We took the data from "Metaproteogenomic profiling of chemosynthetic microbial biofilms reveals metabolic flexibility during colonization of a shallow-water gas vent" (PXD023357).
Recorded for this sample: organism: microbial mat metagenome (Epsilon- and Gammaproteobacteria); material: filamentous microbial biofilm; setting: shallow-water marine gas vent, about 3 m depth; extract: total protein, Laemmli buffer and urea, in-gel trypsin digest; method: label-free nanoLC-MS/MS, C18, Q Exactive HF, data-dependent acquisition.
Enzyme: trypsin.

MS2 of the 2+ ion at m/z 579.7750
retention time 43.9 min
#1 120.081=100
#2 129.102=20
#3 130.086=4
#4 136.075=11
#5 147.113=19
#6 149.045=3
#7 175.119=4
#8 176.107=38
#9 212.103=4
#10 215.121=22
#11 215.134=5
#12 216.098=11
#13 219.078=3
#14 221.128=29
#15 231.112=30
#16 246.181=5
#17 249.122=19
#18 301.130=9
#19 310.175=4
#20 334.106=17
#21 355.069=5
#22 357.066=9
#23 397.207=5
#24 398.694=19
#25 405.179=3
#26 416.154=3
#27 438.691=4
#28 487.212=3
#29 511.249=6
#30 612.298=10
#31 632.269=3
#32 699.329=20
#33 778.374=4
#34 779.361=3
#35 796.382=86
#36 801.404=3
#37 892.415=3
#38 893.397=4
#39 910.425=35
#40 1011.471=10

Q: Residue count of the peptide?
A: Peptide length = 10 residues.

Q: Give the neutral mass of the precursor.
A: 1157.535 Da, where the mass equals 2 times (m/z − 1.00728).

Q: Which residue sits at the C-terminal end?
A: Lysine, symbol K.

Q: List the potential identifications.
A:
1) FTNPSTNSYK (confidence 99%)

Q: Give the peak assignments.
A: 120.081 is Imm-F, 129.102 is y1-H2O, 130.086 is y1-NH3, 136.075 is Imm-Y, 147.113 is y1, 212.103 is int. NP, 216.098 is int. TN, 221.128 is a2, 231.112 is b2-H2O, 249.122 is b2, 310.175 is y2, 397.207 is y3, 398.694 is y7++, 487.212 is int. PSTNS, 511.249 is y4, 612.298 is y5, 699.329 is y6, 778.374 is y7-H2O, 779.361 is y7-NH3, 796.382 is y7, 892.415 is y8-H2O, 893.397 is y8-NH3, 910.425 is y8, 1011.471 is y9

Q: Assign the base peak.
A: The peak at m/z 120.081 is the ion Imm-F, which here means the immonium ion of phenylalanine.

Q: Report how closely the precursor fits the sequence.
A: The expected m/z is 579.7749, making the error +0.1 ppm.

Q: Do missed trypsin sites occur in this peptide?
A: No missed cleavages.

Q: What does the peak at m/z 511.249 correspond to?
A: You are looking at y4 at m/z 511.249, which corresponds to the last 4 residues (NSYK), charge 1+.